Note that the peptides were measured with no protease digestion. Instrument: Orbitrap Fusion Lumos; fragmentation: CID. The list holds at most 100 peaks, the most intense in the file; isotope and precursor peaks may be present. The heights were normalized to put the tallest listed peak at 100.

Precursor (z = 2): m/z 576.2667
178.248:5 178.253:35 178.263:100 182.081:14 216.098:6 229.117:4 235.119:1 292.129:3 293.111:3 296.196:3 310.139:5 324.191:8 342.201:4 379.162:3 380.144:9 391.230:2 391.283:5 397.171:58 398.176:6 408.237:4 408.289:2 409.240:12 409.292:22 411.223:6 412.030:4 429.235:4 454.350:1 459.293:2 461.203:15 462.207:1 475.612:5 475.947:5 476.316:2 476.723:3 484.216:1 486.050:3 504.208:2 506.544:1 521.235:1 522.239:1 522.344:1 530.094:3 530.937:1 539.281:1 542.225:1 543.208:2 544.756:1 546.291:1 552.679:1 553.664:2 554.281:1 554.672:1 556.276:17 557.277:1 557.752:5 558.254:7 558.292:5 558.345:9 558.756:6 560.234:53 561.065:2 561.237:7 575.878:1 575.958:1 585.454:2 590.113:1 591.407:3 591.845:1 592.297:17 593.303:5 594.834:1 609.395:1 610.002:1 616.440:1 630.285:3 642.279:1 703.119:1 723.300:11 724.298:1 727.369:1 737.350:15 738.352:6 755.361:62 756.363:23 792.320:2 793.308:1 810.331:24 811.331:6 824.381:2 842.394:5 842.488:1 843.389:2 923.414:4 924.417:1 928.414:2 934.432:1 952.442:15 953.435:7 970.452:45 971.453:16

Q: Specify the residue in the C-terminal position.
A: Y (tyrosine).

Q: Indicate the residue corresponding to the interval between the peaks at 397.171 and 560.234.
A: For a gap of 163.063, the match is tyrosine (Y), with residue mass 163.063.

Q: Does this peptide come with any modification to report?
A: Nope.

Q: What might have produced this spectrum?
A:
1. EVISYYSQY (0.99)

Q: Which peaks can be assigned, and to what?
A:
- y1+, 182.081
- y2+, 310.139
- y3+, 397.171
- y4+, 560.234
- y5+, 723.300
- y6+, 810.331
- y7+, 923.414
- b2+, 229.117
- b3+, 342.201
- b4+, 429.235
- b5+, 592.297
- b6+, 755.361
- b7+, 842.394
- b8+, 970.452
- y2-H2O+, 292.129
- y2-NH3+, 293.111
- y3-H2O+, 379.162
- y3-NH3+, 380.144
- y4-H2O+, 542.225
- y4-NH3+, 543.208
- y6-H2O+, 792.320
- y6-NH3+, 793.308
- b3-H2O+, 324.191
- b4-H2O+, 411.223
- b6-H2O+, 737.350
- b7-H2O+, 824.381
- b8-H2O+, 952.442
- a6+, 727.369
- int. SQ, 216.098
- y3+ iso1, 398.176
- y4+ iso1, 561.237
- b5+ iso1, 593.303
- y5+ iso1, 724.298
- b6-H2O+ iso1, 738.352
- b6+ iso1, 756.363
- y6+ iso1, 811.331
- y7+ iso1, 924.417
- b8+ iso1, 971.453

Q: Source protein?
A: Protein limb expression 1 homolog (LIX1, Q8N485), residues 188 to 196.

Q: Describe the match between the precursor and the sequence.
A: Compared with the calculated m/z (576.2664), the error amounts to +0.5 ppm.

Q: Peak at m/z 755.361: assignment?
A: That peak, m/z 755.361, is b6+: the first 6 residues (EVISYY), charge 1+.

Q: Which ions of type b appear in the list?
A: b2, b3, b4, b5, b6, b7 and b8.